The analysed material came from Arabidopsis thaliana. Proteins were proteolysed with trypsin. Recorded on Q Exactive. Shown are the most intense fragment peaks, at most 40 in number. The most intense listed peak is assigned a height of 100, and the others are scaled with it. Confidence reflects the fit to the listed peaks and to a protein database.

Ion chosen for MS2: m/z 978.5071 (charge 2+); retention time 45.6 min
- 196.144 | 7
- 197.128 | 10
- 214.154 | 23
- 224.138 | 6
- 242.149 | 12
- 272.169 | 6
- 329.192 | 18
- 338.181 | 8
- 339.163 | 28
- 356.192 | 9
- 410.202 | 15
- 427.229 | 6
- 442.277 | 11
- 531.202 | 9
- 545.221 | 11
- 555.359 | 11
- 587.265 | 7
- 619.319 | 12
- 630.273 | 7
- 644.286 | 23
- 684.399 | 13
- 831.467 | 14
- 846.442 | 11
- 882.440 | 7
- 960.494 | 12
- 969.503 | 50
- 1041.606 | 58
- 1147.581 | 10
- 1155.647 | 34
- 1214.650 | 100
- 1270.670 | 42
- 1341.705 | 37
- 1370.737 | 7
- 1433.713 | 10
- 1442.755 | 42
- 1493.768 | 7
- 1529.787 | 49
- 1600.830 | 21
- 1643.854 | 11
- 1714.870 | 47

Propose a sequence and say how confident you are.
1. QINASTADNPLFEILGPR, probability 90%

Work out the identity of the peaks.
272.169 y2 +PR, 329.192 y3 +G, 442.277 y4 +L, 555.359 y5 +I, 684.399 y6 +E, 831.467 y7 +F, 1041.606 y9 +PL, 1155.647 y10 +N, 1270.670 y11 +D, 1341.705 y12 +A, 1442.755 y13 +T, 1529.787 y14 +S, 1600.830 y15 +A, 1714.870 y16 +N, 242.149 b2 +QI, 356.192 b3 +N, 427.229 b4 +A, 224.138 b2-H2O, 338.181 b3-H2O, 339.163 b3-NH3, 410.202 b4-NH3, 214.154 a2, 969.503 prec-H2O++